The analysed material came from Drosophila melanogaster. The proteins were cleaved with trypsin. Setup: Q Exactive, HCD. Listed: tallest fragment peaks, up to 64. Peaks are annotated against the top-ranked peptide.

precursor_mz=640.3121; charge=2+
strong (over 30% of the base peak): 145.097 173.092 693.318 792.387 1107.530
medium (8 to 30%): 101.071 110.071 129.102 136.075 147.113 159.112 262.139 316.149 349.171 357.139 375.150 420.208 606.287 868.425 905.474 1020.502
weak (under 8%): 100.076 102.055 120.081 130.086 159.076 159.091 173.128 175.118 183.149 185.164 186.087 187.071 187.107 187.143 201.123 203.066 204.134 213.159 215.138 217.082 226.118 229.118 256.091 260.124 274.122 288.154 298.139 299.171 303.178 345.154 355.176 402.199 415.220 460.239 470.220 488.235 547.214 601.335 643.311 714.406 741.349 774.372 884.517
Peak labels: 147.113: y1 +K, 262.139: y2 +D, 349.171: y3 +S, 420.208: y4 +A, 606.287: y5 +W, 693.318: y6 +S, 792.387: y7 +V, 905.474: y8 +I, 1020.502: y9 +D, 1107.530: y10 +S, 173.092: b2 +TA, 260.124: b3 +S, 375.150: b4 +D, 488.235: b5 +I, 129.102: y1-H2O, 130.086: y1-NH3, 402.199: y4-H2O, 774.372: y7-H2O, 357.139: b4-H2O, 470.220: b5-H2O, 145.097: a2, 460.239: a5, 159.076: internal-AS, 159.112: internal-VS-CO, 185.164: internal-IV-CO, 187.107: internal-VS, 201.123: internal-DI-CO, 203.066: internal-SD, 213.159: internal-IV, 229.118: internal-DI, 298.139: internal-SDI-H2O, 316.149: internal-SDI, 345.154: internal-SWA, 415.220: internal-SDIV, 159.091: imm(W)
Proposed peptide: TASDIVSWASDK (99%)
Modified residues: none
Elemental formula: C55H86N14O21
Calculated mass: 1278.6092 Da
Mass error: +0.4 ppm
Intensity explained: 80%
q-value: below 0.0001